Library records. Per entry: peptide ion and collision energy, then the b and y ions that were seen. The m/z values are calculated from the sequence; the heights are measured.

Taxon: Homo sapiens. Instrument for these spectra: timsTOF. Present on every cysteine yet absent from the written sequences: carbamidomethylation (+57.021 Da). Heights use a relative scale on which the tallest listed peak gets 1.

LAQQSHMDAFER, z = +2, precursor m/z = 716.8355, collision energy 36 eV
441.246:0.493 b4
522.267:0.883 y4
528.278:0.987 b5
637.294:0.675 y5
768.334:1.000 y6
905.393:0.805 y7
992.425:0.455 y8
1120.484:0.545 y9

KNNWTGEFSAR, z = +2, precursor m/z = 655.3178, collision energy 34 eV
333.188:0.362 y3
357.188:0.483 b3
480.257:0.309 y4
543.267:1.000 b4
609.299:0.450 y5
644.315:0.295 b5
666.321:0.987 y6
767.368:0.946 y7
830.379:0.389 b7
953.448:0.335 y8
1067.490:0.309 y9
1181.533:0.289 y10

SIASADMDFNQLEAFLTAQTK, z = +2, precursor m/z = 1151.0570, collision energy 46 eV
272.160:0.602 b3
359.193:1.000 b4
430.230:0.742 b5
447.256:0.989 y4
545.257:0.570 b6
548.304:0.398 y5
661.388:0.946 y6
676.297:0.828 b7
791.324:0.387 b8
808.456:0.247 y7
879.493:0.699 y8
938.392:0.946 b9
1008.536:0.925 y9
1121.620:0.667 y10
1180.494:0.452 b11
1249.679:0.419 y11
1293.578:0.495 b12
1363.722:0.376 y12
1422.621:0.527 b13
1625.817:0.430 y14

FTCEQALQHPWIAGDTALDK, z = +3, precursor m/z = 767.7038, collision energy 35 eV
249.123:0.670 b2
375.224:0.205 y3
409.154:0.401 b3
446.261:0.242 y4
538.197:0.344 b4
547.309:0.205 y5
558.251:0.131 b9 2+
593.809:0.485 y11 2+
662.336:0.232 y6
662.338:0.290 y12 2+
666.255:0.414 b5
699.817:0.232 b11 2+
719.357:0.195 y7
726.367:0.401 y13 2+
737.292:0.108 b6
756.359:0.333 b12 2+
782.910:0.569 y14 2+
790.394:0.239 y8
818.428:0.337 y15 2+
850.376:0.232 b7
882.457:0.387 y16 2+
903.478:0.222 y9
946.979:0.310 y17 2+
978.435:0.246 b8
1020.486:0.182 b18 2+
1026.994:1.000 y18 2+
1077.518:0.391 y19 2+
1077.999:0.256 b19 2+
1089.557:0.222 y10
1115.494:0.175 b9
1186.610:0.148 y11

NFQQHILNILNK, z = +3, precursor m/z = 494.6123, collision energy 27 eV
374.240:0.230 y3
487.324:0.512 y4
498.257:1.000 b8 2+
546.830:0.431 y9 2+
601.367:0.488 y5
610.859:0.488 y10 2+
655.295:0.431 b5
684.393:0.541 y11 2+
714.451:0.469 y6
827.535:0.435 y7
1092.652:0.440 y9

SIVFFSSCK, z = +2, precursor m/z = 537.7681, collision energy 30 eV
300.192:0.349 b3
307.143:0.409 y2
394.175:0.288 y3
481.208:0.405 y4
628.276:1.000 y5
775.344:0.805 y6
874.413:0.377 y7

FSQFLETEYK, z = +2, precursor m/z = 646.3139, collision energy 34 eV
310.176:0.299 y2
363.166:0.437 b3
439.219:0.133 y3
510.235:0.227 b4
540.266:0.252 y4
623.319:0.153 b5
669.309:0.543 y5
782.393:1.000 y6
853.409:0.081 b7
929.461:0.607 y7
1057.520:0.158 y8
1144.552:0.133 y9
1145.515:0.086 b9

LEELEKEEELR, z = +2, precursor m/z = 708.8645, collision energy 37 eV
243.134:0.778 b2
372.177:0.438 b3
485.261:0.797 b4
675.331:0.634 y5
803.426:1.000 y6
871.441:0.412 b7
932.468:0.261 y7
1045.552:0.222 y8
1129.526:0.320 b9
1174.595:0.248 y9